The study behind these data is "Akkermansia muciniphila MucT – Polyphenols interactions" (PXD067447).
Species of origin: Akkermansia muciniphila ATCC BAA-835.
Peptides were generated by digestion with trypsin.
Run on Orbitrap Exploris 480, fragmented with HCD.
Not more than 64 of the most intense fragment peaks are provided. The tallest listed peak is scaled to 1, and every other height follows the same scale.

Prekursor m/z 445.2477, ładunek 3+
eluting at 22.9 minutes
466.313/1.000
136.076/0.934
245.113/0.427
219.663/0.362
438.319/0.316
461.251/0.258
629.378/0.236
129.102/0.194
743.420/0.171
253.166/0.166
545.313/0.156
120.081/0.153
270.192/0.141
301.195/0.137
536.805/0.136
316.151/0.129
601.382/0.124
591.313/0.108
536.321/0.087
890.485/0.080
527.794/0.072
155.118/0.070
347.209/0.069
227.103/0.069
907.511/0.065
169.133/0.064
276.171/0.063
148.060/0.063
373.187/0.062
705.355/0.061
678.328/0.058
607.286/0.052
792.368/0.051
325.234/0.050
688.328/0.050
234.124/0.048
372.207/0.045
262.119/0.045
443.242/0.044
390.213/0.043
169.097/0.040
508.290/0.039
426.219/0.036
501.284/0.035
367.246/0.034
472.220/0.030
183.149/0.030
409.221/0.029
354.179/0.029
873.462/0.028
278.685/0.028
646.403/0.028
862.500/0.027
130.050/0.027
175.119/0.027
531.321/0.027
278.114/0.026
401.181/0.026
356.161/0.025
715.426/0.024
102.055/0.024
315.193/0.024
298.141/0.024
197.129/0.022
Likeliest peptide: IRPVYNFKAPE
Est. probability: 99%
Alternative assignments: nothing close
Modified residues: none | Precursor error: +1.7 ppm | Matched intensity: 76% | Bonds covered: 9 of 10 | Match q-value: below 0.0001 | Organism: Akkermansia muciniphila | Residues the ladder does not order: I1-R2
Fragment ions: [(102.055, "E immonium"), (120.081, "F immonium"), (130.050, "y1-H2O"), (136.076, "Y immonium"), (148.060, "y1"), (169.097, "internal AP"), (169.133, "internal PV-CO"), (175.119, "b3-H2O^2"), (197.129, "internal PV"), (227.103, "y2-H2O"), (234.124, "internal NF-CO"), (245.113, "y2"), (253.166, "b2-NH3"), (262.119, "internal NF"), (270.192, "b2"), (276.171, "internal FK"), (278.114, "internal YN"), (298.141, "y3-H2O"), (315.193, "b5^2"), (316.151, "y3"), (347.209, "internal FKA"), (367.246, "b3"), (390.213, "internal NFK"), (438.319, "a4"), (461.251, "internal NFKA"), (466.313, "b4"), (501.284, "b8-NH3^2"), (536.805, "b9-NH3^2"), (545.313, "b9^2"), (591.313, "y5"), (601.382, "a5"), (629.378, "b5"), (688.328, "y6-NH3"), (705.355, "y6"), (715.426, "a6"), (743.420, "b6"), (873.462, "b7-NH3"), (890.485, "b7")]